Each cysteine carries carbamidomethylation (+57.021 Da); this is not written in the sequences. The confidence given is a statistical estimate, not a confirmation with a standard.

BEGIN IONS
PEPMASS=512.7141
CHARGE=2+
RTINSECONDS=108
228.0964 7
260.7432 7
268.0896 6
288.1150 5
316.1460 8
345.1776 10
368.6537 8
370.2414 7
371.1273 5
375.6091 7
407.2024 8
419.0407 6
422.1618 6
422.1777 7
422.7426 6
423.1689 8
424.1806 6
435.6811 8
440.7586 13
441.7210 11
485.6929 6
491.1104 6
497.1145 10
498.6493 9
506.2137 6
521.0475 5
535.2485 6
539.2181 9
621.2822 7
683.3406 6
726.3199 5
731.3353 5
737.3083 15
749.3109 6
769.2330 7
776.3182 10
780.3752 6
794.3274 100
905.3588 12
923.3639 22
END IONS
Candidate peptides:
- TEGSDLCDK (confidence 99%)
Modified residues: only the fixed ones
Molecular formula: C39H65N11O19S
Monoisotopic mass: 1023.4179 Da
Backbone bonds with an ion: 5 of 8
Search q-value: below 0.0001
Protein: Dolichyl-diphosphooligosaccharide--protein glycosyltransferase subunit 1 (RPN1, A0AAA9TFB6)
Location: 634-642
Order not fixed by the main ion series: S4-D5, C7-K9
Marked peaks: 794.33: y7, 923.36: y8, 737.31: y6, 905.36: y8-H2O, 776.32: y7-H2O, 316.15: SDL internal, 422.16: y3, 535.25: y4, 288.12: b3

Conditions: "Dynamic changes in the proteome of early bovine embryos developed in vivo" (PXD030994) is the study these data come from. Sample organism: Bos taurus. The sample: strain: Holstein (donor dams); material: pooled embryos; setting: developed in vivo; time: blastocyst. The sample was digested using trypsin. Analysis was carried out on timsTOF Pro.